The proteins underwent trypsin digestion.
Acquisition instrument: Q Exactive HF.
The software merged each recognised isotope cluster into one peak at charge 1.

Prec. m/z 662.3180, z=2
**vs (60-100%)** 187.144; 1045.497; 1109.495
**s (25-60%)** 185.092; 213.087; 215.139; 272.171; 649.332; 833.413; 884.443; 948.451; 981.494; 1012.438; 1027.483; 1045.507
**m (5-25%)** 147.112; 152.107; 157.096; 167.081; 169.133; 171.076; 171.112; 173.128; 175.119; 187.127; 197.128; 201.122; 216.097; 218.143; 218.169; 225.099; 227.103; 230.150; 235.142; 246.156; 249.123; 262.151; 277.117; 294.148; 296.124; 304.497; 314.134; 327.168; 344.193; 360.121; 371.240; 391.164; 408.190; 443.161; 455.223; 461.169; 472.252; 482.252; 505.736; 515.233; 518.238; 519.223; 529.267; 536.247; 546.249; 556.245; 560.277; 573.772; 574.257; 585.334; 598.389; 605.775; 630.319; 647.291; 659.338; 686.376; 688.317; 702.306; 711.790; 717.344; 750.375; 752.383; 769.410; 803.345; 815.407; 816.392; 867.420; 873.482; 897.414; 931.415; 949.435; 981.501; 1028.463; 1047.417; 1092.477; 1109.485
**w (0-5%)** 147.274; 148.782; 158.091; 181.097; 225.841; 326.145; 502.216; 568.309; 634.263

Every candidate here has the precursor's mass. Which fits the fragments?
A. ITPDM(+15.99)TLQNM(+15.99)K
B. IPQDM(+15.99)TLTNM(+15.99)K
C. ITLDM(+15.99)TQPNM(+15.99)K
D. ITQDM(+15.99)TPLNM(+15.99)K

The answer is A, ITPDM(+15.99)TLQNM(+15.99)K.

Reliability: 99%
Annotation:
- y1, 147.112
- a2, 187.144
- b2-H2O, 197.128
- b2, 215.139
- y2-CH4SO, 230.150
- y2, 294.148
- internal-TPD-H2O, 296.124
- internal-TPD, 314.134
- y3-CH4SO, 344.193
- internal-PDM(+15.99), 360.121
- y3-NH3, 391.164
- y3, 408.190
- internal-TPDM(+15.99), 461.169
- y4-CH4SO, 472.252
- y4-H2O, 518.238
- y4-NH3, 519.223
- y4, 536.247
- y9-H2O++, 546.249
- b5-H2O, 556.245
- y10-CH4SO++, 573.772
- b5, 574.257
- y5-CH4SO, 585.334
- y10++, 605.775
- p-CH4SO++, 630.319
- y5, 649.332
- internal-PDM(+15.99)TLQ, 702.306
- y6, 750.375
- y7-CH4SO, 833.413
- y7, 897.414
- y8, 1012.438
- y9-CH4SO, 1045.497
- y9-NH3, 1092.477
- y9, 1109.495